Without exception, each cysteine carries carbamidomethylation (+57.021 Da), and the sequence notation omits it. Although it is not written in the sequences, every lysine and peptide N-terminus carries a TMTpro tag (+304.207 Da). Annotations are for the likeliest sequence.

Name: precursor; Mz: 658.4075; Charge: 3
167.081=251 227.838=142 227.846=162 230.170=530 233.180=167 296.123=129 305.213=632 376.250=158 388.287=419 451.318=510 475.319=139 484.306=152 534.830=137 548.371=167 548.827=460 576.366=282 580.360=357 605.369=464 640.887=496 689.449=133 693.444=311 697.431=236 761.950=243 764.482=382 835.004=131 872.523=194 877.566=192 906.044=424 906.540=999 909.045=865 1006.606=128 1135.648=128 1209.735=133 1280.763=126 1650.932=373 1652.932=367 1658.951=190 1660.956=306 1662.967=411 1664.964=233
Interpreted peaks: 305.213 (cleaved tag); 451.318 (y1); 640.887 (b6++); 605.369 (b5++); 548.827 (b4++); 764.482 (y4); 580.360 (y2); 693.444 (y3); 761.950 (b8++); 697.431 (b7++); 877.566 (y5); 484.306 (b3++); 1209.735 (b5); 1135.648 (y7); 1006.606 (y6); 1280.763 (b6)
Match: TKEELALEK [firm]
PTMs: only the fixed ones
Chemical formula: C70[13C]21H156N14[15N]6O26
Precursor error: -1.0 ppm
Intensity explained: 40%
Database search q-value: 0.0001
Protein: Bromodomain-containing protein 2 (BRD2, P25440)
Location: 724-732
Taxon: Homo sapiens
Measured neutral mass: 1972.201 Da
Order taken from the database: T1-K2

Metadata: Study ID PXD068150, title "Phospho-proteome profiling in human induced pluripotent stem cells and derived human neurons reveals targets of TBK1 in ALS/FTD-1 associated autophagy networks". Organism of origin: Homo sapiens. Proteins were proteolysed with trypsin. MS/MS fragmentation: HCD.